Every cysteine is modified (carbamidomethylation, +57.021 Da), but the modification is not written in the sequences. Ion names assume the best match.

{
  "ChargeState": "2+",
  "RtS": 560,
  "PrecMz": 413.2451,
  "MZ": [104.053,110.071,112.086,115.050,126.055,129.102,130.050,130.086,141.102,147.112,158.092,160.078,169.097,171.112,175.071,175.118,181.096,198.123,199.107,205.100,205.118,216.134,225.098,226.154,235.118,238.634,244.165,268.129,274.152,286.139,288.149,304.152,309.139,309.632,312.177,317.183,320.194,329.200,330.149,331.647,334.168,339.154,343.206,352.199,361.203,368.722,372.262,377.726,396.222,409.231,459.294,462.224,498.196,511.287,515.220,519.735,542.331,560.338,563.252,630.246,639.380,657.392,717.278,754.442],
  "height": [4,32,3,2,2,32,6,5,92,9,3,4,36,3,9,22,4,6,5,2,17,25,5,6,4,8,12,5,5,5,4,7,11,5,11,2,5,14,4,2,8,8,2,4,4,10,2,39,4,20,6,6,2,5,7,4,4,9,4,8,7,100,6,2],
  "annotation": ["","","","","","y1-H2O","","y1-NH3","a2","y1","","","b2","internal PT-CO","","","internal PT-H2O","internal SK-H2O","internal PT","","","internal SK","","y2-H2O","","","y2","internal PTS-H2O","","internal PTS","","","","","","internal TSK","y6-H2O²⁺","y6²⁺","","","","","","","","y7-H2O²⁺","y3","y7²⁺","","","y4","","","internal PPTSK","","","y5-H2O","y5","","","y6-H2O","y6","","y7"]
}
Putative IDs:
- APPTSKPK (prob. 0.99)
Monoisotopic mass: 824.4756 Da
Mass error: +0.1 ppm
Matched intensity: 63%
Bonds covered: 7 of 7
Neutral mass: 824.476 Da
Order not fixed by the main ion series: none

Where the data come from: Origin (species): Homo sapiens. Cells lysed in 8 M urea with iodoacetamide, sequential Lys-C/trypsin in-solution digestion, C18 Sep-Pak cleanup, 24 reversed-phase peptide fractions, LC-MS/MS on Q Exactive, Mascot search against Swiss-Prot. Experimental condition: run type: fraction series; strain: MHCC97H; material: cells; health: hepatocellular carcinoma; method: Q Exactive, data-dependent LC-MS/MS. Precursors were fragmented using HCD.